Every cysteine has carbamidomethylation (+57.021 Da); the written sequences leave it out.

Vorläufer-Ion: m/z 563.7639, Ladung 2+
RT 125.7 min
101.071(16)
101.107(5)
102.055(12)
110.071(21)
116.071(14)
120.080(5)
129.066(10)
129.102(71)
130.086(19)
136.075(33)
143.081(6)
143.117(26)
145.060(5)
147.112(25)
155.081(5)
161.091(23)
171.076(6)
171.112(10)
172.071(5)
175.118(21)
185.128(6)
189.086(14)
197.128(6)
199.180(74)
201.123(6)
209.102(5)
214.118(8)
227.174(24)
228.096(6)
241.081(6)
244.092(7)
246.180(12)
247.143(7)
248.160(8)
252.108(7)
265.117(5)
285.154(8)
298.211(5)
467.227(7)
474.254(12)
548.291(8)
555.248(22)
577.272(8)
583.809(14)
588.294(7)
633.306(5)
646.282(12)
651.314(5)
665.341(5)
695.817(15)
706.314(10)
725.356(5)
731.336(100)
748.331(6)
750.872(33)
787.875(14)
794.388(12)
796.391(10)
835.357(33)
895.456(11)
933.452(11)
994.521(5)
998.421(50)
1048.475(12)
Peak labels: 101.107 (a1), 102.055 (Imm-E), 136.075 (Imm-Y), 175.118 (y1), 555.248 (p-NH3^2+), 577.272 (y4), 706.314 (y5), 835.357 (y6), 998.421 (y7)
Possible identities: {"KYEECIER": "99%"}
PTMs: only the fixed ones; Elemental formula: C47H75N13O17S; Calculated monoisotopic mass: 1125.5125 Da; Intensity explained: 20%; Backbone bonds with an ion: 5 of 7; Protein: Major antigen (Bma-lfi-1.2, A0A4E9EQ38); Location: 481-488; Observed mass: 1125.513 Da; Order taken from the database: C5-E7
Likely co-fragmented peptide: TSGNYATVVAHNPETK (3+, m/z 563.61): 147.112 (y1), 189.086 (b2), 248.160 (y2), 474.254 (y4), 588.294 (y5), 725.356 (y6), 796.391 (y7), 895.456 (y8), 994.521 (y9)

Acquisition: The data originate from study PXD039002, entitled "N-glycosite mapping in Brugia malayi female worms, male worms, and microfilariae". organism=Brugia malayi. The sample: material: whole worms; time: adult male; treatment: PNGase F deglycosylation in 18O water; extract: total tryptic peptides (no enrichment). Protease used: trypsin. The data come from Q Exactive.